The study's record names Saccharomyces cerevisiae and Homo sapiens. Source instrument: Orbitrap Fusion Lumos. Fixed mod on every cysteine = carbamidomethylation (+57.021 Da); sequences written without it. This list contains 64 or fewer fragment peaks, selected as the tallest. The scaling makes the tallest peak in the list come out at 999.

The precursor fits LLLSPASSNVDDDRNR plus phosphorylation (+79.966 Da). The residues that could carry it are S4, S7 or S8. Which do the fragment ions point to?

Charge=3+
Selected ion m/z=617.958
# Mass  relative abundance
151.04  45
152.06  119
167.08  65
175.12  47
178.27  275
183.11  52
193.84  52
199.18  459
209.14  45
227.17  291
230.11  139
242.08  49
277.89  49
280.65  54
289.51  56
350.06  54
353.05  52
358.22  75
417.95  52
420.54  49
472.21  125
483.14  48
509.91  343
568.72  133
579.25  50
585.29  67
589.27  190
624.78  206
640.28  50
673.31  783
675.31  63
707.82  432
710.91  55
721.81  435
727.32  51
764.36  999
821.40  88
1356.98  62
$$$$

S4 accounts for y_10^2+ at 589.27, y_11^2+ at 624.78 and y_12^2+ at 673.31, which S7 cannot do. When tested against y_10^2+ at 589.27, y_11^2+ at 624.78 and y_12^2+ at 673.31, the placement at S4 holds and the placement at S8 does not. The site of modification is S4; the peptide is LLLS[+79.9663]PASSNVDDDRNR.

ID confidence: 99%
Peaks accounted for: 175.12 y_1 | 199.18 a_2 | 227.17 b_2 | 280.65 y_4^2+ | 585.29 parent-H3PO4^3+ | 589.27 y_10^2+ | 624.78 y_11^2+ | 673.31 y_12^2+ | 675.31 y_5 | 707.82 y_13-H3PO4^2+ | 764.36 y_14-H3PO4^2+